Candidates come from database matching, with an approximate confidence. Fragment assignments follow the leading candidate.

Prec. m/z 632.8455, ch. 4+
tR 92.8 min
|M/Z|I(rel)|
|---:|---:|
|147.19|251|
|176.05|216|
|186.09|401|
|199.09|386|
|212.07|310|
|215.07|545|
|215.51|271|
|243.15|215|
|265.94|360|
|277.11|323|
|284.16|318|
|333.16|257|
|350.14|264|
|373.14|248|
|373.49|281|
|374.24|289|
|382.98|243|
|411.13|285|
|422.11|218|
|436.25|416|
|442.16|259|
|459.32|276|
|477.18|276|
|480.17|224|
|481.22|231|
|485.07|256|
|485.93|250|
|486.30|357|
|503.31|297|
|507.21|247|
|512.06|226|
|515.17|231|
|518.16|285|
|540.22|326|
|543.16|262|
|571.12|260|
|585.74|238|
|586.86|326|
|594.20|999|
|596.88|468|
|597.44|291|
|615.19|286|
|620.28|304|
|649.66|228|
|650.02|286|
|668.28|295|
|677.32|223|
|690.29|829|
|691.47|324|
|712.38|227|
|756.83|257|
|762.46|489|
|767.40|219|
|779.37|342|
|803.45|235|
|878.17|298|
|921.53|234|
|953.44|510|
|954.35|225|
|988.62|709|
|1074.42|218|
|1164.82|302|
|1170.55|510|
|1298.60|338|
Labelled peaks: 147.19 = y1 +K | 373.14 = y3 +LL | 486.30 = y4 +L | 762.46 = y6 +EF | 988.62 = y8 +IL | 186.09 = b1 +[Carbamidomethyl]-K | 199.09 = b3++ +PL | 767.40 = b6 +HYA | 953.44 = b8 +AD | 477.18 = b8++ | 1170.55 = b10 +C[Carbamidomethyl]G | 585.74 = b10++ | 1298.60 = b11 +Q | 650.02 = b11++ | 243.15 = y2-NH3 | 954.35 = b8 iso1
First choice: [Carbamidomethyl]-KPLHYAADC[Carbamidomethyl]GQLEILEFLLLK
Confidence: medium
Could also be: K[Carbamidomethyl]PLHYAADC[Carbamidomethyl]GQLEILEFLLLK [very low]
The fragments leave the site open.
Precursor neutral mass: 2527.353 Da

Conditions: Proteolysis was carried out with trypsin. How were the ions fragmented? By HCD. Fragment m/z values are accurate only to about 0.5.